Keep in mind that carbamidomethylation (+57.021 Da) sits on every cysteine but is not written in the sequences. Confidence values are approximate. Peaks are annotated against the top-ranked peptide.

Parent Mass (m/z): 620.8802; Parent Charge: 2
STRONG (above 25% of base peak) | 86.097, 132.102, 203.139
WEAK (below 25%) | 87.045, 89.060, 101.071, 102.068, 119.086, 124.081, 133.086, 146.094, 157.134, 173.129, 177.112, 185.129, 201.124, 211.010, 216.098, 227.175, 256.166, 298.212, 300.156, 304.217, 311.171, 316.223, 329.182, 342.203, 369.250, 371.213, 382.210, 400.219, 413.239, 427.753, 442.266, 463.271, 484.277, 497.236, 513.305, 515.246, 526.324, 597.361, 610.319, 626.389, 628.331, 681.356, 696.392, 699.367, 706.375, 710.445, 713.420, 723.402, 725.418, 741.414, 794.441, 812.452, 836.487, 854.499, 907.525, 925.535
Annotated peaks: 132.102 y1, 203.139 y2, 316.223 y3, 201.124 b2, 329.182 b3, 442.266 b4, 513.305 b5, 628.331 b6, 741.414 b7, 854.499 b8, 925.535 b9, 185.129 y2-H2O, 298.212 y3-H2O, 369.250 y4-H2O, 710.445 y7-H2O, 311.171 b3-H2O, 610.319 b6-H2O, 723.402 b7-H2O, 836.487 b8-H2O, 907.525 b9-H2O, 173.129 a2, 713.420 a7, 216.098 int SQ, 227.175 int IL, 256.166 int AIA, 300.156 int LAD, 342.203 int DIL, 400.219 int SQLA, 413.239 int LADI, 86.097 L/I immonium, 101.071 Q immonium
Assignment: LSQLADILAIAL
Match probability: 99%
PTMs: none
Elemental formula: C57H101N13O17
Mass error: +1.6 ppm
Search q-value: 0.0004
Residues the ladder does not order: L1-S2

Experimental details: The sample was sourced from Synechocystis sp. PCC 6803 substr. GT-I. Sample details: strain: PCC 6803 substrain GT-I; material: cells; medium: BG-11; setting: turbidostat photobioreactor, artificial day-night light regime, 7% CO2. The proteins had been digested by trypsin. MS2 spectra: HCD, acquired on Q Exactive HF.